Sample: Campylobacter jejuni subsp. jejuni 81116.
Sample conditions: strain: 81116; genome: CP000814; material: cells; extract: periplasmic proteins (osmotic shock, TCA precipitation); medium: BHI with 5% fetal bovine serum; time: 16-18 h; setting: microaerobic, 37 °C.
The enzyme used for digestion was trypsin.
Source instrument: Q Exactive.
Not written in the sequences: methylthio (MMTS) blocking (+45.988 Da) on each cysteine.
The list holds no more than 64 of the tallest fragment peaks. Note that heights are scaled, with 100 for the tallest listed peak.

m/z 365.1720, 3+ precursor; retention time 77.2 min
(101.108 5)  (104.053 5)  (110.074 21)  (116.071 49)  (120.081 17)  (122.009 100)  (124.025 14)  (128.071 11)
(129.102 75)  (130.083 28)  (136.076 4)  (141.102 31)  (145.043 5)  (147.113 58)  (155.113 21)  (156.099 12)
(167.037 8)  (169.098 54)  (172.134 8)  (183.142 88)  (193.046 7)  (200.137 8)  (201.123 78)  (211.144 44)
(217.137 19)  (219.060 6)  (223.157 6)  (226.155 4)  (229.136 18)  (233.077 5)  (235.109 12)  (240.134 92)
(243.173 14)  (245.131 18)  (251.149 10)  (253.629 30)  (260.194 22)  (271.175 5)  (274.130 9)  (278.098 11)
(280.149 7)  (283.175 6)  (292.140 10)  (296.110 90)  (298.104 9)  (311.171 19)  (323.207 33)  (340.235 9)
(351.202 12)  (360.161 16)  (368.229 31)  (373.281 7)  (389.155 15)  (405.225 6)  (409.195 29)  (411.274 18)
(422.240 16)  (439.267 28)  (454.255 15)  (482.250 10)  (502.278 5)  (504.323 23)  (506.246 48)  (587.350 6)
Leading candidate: KAPAACPLCK, probability 0.99
Mods: only the fixed ones
Elemental formula: C45H80N12O11S4
Backbone bonds with an ion: 7 of 9
Assignments: y1 at 147.11, y2 at 296.11, y3 at 409.20, y4 at 506.25, y4++ at 253.63, b2 at 200.14, b4 at 368.23, b5 at 439.27, y1-H2O at 129.10, y2-H2O at 278.10, b4-NH3 at 351.20, b5-NH3 at 422.24, a1 at 101.11, a4 at 340.24, a5 at 411.27, APA internal at 240.13, APAA internal at 311.17